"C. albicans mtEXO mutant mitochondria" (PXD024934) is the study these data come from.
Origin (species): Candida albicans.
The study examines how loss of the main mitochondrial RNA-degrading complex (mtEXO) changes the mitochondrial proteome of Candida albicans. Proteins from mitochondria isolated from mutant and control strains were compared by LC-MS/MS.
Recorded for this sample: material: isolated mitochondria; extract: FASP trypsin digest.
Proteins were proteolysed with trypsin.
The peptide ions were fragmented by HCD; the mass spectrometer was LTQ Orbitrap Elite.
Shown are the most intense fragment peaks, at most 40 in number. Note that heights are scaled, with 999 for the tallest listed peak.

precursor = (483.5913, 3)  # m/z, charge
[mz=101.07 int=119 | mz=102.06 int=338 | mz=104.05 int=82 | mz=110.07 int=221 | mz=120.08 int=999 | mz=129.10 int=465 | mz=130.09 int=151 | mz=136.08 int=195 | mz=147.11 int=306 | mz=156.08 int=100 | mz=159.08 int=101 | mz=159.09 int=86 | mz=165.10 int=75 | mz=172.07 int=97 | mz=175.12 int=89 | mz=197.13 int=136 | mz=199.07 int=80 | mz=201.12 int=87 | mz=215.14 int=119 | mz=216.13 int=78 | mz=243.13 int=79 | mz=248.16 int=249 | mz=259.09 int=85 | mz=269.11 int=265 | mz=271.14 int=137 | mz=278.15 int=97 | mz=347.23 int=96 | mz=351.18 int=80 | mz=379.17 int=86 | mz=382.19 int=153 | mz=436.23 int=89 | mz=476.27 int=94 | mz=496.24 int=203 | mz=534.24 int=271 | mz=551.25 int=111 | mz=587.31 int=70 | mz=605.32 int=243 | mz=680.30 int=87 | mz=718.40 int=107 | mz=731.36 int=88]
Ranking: {"SKLDASEIEEVTK": "99%"}
Modifications: none
Molecular formula: C61H105N15O25
Mass error: +7.9 ppm
Share of listed intensity explained: 35%
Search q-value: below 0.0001
Protein match: Heat shock protein SSA2 (SSA2, P46587)
Organism: Candida albicans
Stretches of unproven order: S1-K2, L3-E7
Fragment assignments: 147.11: y1; 248.16: y2; 347.23: y3; 476.27: y4; 605.32: y5; 718.40: y6; 216.13: b2; 731.36: b7; 129.10: y1-H2O; 130.09: y1-NH3; 587.31: y5-H2O; 102.06: Imm-E